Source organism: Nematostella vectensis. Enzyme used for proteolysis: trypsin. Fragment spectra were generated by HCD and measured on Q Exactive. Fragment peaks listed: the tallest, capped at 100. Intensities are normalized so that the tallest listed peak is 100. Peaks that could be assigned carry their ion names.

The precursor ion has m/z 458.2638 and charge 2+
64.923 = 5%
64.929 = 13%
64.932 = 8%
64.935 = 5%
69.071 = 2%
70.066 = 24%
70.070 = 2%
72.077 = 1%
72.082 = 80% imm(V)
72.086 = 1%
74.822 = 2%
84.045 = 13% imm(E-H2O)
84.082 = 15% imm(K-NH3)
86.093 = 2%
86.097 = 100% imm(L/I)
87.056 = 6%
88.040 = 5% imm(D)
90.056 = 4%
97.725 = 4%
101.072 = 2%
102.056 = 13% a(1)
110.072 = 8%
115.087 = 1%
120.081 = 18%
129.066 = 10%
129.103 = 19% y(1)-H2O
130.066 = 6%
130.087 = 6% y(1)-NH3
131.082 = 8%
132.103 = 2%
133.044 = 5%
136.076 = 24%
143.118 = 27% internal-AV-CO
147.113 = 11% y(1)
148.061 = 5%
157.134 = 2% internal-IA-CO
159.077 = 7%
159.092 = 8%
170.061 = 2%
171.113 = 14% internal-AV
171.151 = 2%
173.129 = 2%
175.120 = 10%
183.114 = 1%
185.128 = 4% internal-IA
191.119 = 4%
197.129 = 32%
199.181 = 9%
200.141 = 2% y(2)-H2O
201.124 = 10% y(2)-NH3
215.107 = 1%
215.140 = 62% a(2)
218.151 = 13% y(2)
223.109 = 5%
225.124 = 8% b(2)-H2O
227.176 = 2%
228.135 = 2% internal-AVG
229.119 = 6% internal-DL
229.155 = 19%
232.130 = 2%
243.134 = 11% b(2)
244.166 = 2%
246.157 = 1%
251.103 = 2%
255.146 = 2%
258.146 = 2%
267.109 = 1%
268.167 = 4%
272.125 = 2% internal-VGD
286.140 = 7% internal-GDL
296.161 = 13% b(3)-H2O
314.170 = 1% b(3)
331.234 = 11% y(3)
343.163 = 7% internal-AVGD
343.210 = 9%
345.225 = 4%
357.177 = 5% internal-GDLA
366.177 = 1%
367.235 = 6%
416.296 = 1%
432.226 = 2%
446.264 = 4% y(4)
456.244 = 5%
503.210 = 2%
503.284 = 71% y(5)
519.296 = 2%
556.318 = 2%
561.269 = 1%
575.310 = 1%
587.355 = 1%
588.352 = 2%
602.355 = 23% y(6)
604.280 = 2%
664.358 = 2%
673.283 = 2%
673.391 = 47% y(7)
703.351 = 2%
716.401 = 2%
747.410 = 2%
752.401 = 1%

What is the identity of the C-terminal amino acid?
Lysine (K).

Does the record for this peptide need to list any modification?
No, nothing to report.

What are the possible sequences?
EIAVGDLAK
Confidence: firm, 99%
Not ruled out: nothing close

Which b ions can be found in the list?
b2 and b3.

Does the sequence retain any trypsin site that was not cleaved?
Zero missed sites.